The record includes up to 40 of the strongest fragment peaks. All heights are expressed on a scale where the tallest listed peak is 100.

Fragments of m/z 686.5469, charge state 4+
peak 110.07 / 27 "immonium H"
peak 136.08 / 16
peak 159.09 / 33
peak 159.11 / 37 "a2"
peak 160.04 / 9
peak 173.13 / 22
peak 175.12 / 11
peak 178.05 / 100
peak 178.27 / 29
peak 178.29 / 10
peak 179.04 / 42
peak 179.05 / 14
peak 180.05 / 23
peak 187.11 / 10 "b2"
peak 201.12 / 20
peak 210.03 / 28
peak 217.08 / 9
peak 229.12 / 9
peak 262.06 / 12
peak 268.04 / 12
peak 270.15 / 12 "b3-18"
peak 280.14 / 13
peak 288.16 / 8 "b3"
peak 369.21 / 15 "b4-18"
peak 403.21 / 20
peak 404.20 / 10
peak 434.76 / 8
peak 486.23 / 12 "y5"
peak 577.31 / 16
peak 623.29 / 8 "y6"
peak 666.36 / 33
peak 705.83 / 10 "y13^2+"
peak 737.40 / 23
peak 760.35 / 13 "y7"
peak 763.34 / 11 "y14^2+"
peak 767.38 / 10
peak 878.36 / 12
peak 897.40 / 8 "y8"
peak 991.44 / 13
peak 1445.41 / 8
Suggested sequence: SVTVVEDDEDEDGDDLLHHHHVSGS
Assignment confidence: probable
Modifications: none | Theoretical neutral mass: 2742.1641 Da | Mass error: -2.1 ppm | Intensity explained: 23% | Source protein: Isoform C of Prelamin-A/C (LMNA, P02545-2) | Protein positions: 546-570 | Specificity: one end was not made by the enzyme

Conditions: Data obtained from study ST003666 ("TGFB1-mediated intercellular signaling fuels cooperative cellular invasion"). Source organism: Homo sapiens. Recorded for this sample: material: conditioned medium; strain: follower subpopulation. Cleavage enzyme: trypsin. The mass spectrometer used was Thermo Orbitrap Fusion Lumos Tribrid, with HCD as the fragmentation method.